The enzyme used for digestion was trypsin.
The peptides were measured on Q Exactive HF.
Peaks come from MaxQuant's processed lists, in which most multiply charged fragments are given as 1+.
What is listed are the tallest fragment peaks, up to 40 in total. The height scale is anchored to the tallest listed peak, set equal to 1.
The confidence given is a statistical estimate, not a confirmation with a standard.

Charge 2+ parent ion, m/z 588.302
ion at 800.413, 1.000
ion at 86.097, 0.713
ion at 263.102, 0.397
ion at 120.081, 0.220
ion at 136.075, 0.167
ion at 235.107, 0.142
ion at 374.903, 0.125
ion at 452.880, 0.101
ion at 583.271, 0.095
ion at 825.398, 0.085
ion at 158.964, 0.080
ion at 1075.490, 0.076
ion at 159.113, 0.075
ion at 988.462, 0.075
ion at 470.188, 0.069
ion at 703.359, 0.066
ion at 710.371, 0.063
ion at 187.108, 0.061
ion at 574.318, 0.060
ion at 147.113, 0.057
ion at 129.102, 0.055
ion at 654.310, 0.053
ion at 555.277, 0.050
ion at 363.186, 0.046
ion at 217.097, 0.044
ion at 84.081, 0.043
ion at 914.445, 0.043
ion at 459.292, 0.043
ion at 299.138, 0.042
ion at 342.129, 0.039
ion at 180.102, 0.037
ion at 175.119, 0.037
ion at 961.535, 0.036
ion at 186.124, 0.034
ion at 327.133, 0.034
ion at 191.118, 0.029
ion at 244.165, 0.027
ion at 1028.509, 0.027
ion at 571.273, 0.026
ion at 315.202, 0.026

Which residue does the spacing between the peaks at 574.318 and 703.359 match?
The spacing of 129.041 matches glutamate (E), whose residue mass is 129.043.

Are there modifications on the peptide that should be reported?
No, none.

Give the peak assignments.
y1 +K: 147.113
y4 +QLA: 459.292
y5 +D: 574.318
y6 +E: 703.359
y7 +P: 800.413
b2 +FD: 263.102
y1-H2O: 129.102
a2: 235.107
internal PED: 342.129
internal PEDQ: 470.188
internal PEDQL: 583.271
internal PEDQLA: 654.310
imm. K-NH3: 84.081
imm. L/I: 86.097
imm. F: 120.081

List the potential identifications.
FDIPEDQLAK
Conf.: high
Not ruled out: none close

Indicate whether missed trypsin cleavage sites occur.
The peptide contains none.

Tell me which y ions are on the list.
y1, y4, y5, y6 and y7.

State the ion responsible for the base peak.
m/z: 800.413 | Ion: y7 | Description: the last 7 residues (PEDQLAK), charge 1+

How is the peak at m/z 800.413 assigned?
m/z 800.413 is due to y7, that is, the last 7 residues (PEDQLAK), charge 1+.